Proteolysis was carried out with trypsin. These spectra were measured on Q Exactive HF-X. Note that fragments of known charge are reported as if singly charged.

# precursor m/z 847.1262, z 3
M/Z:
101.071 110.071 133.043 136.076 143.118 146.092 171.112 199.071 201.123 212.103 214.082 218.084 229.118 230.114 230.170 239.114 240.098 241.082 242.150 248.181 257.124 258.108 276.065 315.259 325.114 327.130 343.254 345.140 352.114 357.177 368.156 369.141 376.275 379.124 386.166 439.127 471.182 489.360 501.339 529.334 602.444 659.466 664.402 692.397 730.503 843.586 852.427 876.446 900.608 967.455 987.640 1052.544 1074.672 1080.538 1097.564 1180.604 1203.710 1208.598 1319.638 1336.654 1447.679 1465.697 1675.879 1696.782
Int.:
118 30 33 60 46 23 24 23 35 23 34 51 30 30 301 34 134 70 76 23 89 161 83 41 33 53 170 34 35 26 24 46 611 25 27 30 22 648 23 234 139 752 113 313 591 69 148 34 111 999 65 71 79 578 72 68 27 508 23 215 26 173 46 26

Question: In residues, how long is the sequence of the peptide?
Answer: Number of residues: 18.

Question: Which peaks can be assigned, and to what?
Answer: [(376.275, "y1 +K[+229.1629]"), (489.360, "y2 +L"), (602.444, "y3 +I"), (659.466, "y4 +G"), (730.503, "y5 +A"), (843.586, "y6 +I"), (900.608, "y7 +G"), (987.640, "y8 +S"), (1074.672, "y9 +S"), (1203.710, "y10 +E"), (343.254, "b1 +[+229.1629]-L"), (529.334, "b2 +W"), (692.397, "b3 +Y"), (852.427, "b4 +C[+57.0215]"), (967.455, "b5 +D"), (1080.538, "b6 +L"), (1208.598, "b7 +Q"), (1336.654, "b8 +Q"), (1465.697, "b9 +E"), (1696.782, "b12 +SSG"), (1319.638, "b8-NH3"), (1447.679, "b9-H2O"), (315.259, "a1"), (501.339, "a2"), (664.402, "a3"), (1052.544, "a6"), (1180.604, "a7"), (143.118, "GI-CO internal"), (171.112, "GI internal"), (201.123, "DL-CO internal"), (229.118, "DL internal"), (230.114, "QE-CO internal"), (240.098, "QE-H2O internal"), (242.150, "LQ internal"), (257.124, "QQ internal"), (258.108, "QE internal"), (276.065, "C[+57.0215]D internal"), (327.130, "QES-H2O internal"), (345.140, "QES internal"), (357.177, "DLQ internal"), (368.156, "QQE-H2O internal"), (386.166, "QQE internal"), (439.127, "YC[+57.0215]D internal"), (101.071, "Imm-Q"), (133.043, "Imm-C(cam)"), (136.076, "Imm-Y"), (230.170, "tag ion")]

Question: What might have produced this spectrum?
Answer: [+229.1629]-LWYC[+57.0215]DLQQESSGIAGILK[+229.1629] - 0.99

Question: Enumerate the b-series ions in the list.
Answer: b1, b2, b3, b4, b5, b6, b7, b8, b9 and b12.

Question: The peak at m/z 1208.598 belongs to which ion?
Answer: The ion b7 accounts for m/z 1208.598: the first 7 residues (LWYCDLQ), charge 1+.

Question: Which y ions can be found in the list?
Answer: y1, y2, y3, y4, y5, y6, y7, y8, y9 and y10.